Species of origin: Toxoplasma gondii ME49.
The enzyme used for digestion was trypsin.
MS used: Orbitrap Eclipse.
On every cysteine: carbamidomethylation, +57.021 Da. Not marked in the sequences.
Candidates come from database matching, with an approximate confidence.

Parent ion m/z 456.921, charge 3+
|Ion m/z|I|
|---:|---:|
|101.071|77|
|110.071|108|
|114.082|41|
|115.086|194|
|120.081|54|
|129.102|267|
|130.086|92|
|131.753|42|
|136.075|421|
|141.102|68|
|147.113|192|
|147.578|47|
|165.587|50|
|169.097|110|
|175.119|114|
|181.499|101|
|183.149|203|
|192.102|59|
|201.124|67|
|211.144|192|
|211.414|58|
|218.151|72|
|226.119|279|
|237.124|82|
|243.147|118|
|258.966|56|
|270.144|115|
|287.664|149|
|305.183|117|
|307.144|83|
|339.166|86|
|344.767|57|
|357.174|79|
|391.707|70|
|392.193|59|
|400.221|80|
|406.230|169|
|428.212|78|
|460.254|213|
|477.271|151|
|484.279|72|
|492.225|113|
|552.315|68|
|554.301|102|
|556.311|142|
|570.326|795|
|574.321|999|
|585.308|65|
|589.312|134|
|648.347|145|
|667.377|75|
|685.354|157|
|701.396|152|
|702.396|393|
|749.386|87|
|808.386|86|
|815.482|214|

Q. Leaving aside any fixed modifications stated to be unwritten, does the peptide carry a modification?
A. No modifications to list.

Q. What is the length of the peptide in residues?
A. 13 amino acid residues.

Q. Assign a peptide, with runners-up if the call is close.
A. NKVDLPQPATSAK (secure)

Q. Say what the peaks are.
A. immonium Q (101.071) | y1-H2O (129.102) | y1-NH3 (130.086) | int(PA-CO) (141.102) | y1 (147.113) | int(PA) (169.097) | int(LP-CO) (183.149) | y2-NH3 (201.124) | int(LP) (211.144) | y2 (218.151) | b2-NH3 (226.119) | b2 (243.147) | int(PAT) (270.144) | y6^2 (287.664) | y3 (305.183) | y8-NH3^2 (391.707) | y8^2 (400.221) | y4 (406.230) | int(PATSA) (428.212) | y5 (477.271) | b5-H2O (552.315) | y6-H2O (556.311) | b5 (570.326) | y6 (574.321) | b6 (667.377) | y7-NH3 (685.354)